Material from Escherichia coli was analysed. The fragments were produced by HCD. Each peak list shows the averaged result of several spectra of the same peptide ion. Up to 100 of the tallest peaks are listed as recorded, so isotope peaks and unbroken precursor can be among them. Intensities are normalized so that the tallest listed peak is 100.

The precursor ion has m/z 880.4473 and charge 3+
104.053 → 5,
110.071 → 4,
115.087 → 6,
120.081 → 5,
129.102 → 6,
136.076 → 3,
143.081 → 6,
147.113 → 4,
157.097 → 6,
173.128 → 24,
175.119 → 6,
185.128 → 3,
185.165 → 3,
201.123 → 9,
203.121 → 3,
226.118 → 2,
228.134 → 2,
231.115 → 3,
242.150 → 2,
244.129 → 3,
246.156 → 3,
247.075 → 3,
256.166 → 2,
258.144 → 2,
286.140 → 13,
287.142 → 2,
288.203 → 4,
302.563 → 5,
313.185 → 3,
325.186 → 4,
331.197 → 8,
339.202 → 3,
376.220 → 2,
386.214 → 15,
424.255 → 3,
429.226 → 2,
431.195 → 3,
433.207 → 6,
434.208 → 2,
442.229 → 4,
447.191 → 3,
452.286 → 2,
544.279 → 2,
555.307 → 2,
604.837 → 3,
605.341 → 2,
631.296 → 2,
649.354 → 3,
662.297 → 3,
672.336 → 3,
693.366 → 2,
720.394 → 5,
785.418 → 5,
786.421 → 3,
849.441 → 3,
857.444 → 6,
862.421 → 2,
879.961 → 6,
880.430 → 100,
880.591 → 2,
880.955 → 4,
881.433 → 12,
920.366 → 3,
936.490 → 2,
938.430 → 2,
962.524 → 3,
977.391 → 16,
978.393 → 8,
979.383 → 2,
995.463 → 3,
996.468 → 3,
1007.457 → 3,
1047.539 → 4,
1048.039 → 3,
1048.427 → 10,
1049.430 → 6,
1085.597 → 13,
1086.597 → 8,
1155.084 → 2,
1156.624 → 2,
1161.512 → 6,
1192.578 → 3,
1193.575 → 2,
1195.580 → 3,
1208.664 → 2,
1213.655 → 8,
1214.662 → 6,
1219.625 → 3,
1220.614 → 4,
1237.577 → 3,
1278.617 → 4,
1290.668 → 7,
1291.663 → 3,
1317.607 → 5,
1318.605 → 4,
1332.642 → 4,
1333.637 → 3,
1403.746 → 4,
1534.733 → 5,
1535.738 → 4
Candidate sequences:
#1 SLMDVAYVLITTHSLSFVSDEPSK | 0.99
PTMs: none; Chemical formula: C118H187N27O39S; Monoisotopic mass: 2638.3200 Da; Matched intensity: 26%; Order taken from the database: S1-L2, M3-D4, A6-I10, S14-L15, S16-V18, S19-E21, P22-S23
Matched peaks: {"173.128": "a2", "286.140": "int. DVA", "201.123": "b2", "331.197": "y3", "857.444": "b16-H2O²⁺", "129.102": "y1-H2O", "157.097": "y3-H2O²⁺", "1534.733": "y14", "120.081": "imm(F)", "104.053": "imm(M)", "1047.539": "y19²⁺", "147.113": "y1", "1535.738": "y14 M+1", "442.229": "y4-H2O", "110.071": "imm(H)", "1332.642": "y12", "662.297": "y6", "1333.637": "y12 M+1", "1195.580": "y11", "1048.039": "y19²⁺ M+1", "136.076": "imm(Y)", "447.191": "b4", "995.463": "y9", "313.185": "y3-H2O", "376.220": "int. YVL", "1155.084": "b21²⁺", "287.142": "int. DVA M+1"}